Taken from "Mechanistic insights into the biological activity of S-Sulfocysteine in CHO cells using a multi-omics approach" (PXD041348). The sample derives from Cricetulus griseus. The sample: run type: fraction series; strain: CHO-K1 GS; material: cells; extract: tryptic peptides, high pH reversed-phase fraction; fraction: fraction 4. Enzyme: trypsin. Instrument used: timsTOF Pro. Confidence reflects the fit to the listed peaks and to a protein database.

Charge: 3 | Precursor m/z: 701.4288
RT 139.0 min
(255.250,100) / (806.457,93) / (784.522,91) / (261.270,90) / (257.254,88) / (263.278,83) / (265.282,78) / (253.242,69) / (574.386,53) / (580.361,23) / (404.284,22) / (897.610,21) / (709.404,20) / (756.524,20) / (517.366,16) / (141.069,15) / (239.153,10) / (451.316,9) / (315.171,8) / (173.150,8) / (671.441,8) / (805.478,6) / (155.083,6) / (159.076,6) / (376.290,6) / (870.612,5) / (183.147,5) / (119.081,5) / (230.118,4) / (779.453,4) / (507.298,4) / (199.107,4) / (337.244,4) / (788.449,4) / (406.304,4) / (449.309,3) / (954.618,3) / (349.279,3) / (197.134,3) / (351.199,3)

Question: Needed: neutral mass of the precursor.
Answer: From (m/z − 1.00728) × 3 we get 2101.265 Da.

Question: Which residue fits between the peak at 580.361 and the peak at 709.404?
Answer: Peak-to-peak difference 129.043; matches glutamate (E), residue mass 129.043.

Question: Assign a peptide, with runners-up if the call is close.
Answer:
1. (tmtpro)-VLGPLIGTQIPEEK(tmtpro) (secure)

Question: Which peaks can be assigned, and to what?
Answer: 376.290 a1; 404.284 b1; 451.316 y1; 517.366 b2; 574.386 b3; 580.361 y2; 671.441 b4; 709.404 y3; 756.524 a5; 784.522 b5; 788.449 y4-H2O; 806.457 y4; 897.610 b6; 954.618 b7

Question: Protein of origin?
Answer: Glutathione S-transferase theta-2 (LOC100766034, G3HY07), residues 118 to 131.

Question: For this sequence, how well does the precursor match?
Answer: The deviation from the calculated m/z of 701.4287 is +0.1 ppm.

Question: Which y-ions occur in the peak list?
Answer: y1, y2, y3 and y4.